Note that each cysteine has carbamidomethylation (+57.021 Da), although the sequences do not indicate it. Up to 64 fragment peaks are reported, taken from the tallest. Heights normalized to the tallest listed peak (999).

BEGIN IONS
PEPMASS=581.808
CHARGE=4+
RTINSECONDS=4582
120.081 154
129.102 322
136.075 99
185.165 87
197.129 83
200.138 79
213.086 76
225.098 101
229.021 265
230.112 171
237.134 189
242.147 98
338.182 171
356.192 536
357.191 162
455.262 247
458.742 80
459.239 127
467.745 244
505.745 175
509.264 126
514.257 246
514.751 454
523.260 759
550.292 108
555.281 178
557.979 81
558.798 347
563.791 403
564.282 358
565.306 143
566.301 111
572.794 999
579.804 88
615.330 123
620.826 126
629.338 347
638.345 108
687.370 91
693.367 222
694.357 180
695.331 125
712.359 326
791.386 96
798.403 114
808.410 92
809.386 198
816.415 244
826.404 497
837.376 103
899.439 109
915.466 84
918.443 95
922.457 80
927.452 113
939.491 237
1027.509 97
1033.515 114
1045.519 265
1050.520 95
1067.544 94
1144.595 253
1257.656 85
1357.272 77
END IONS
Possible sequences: {"KSDKDLETQVIQLNEQVHSL": 0.99}
PTMs: none; Elemental formula: C99H166N28O36; Theoretical neutral mass: 2323.2020 Da; Matched intensity: 70%; Bond coverage: 11 of 19; Protein match: Microtubule-associated protein RP/EB family member 2 (MAPRE2, Q15555); Location: 235-254; Organism: Homo sapiens; Observed mass: 2323.203 Da; Order taken from the database: K1-L6, E15-Q16, H18-L20
Peak assignments: 572.794 (b10^2+), 523.260 (b9^2+), 356.192 (y3), 826.404 (y7), 514.751 (b9-17^2+), 563.791 (b10-18^2+), 564.282 (b10-17^2+), 629.338 (b11^2+), 712.359 (y6), 1045.519 (b9), 1144.595 (b10), 455.262 (y4), 514.257 (b9-18^2+), 816.415 (b7), 939.491 (y8), 693.367 (b12^2+), 809.386 (y7-17), 237.134 (internal VH), 694.357 (y6-18), 338.182 (y3-18), 230.112 (internal TQ), 565.306 (y5-18), 459.239 (b8^2+), 620.826 (b11-17^2+), 695.331 (y6-17), 798.403 (b7-18), 566.301 (y5-17), 899.439 (b8-18), 225.098 (internal HS), 1027.509 (b9-18), 1050.520 (y9-17), 1067.544 (y9), 808.410 (y7-18), 687.370 (b6), 1257.656 (b11), 922.457 (y8-17)

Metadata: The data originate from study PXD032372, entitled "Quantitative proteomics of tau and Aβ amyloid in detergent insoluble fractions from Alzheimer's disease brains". Sample organism: Homo sapiens. The peptides result from digestion with Lys-N. Precursors were fragmented using HCD; instrument: Orbitrap Eclipse.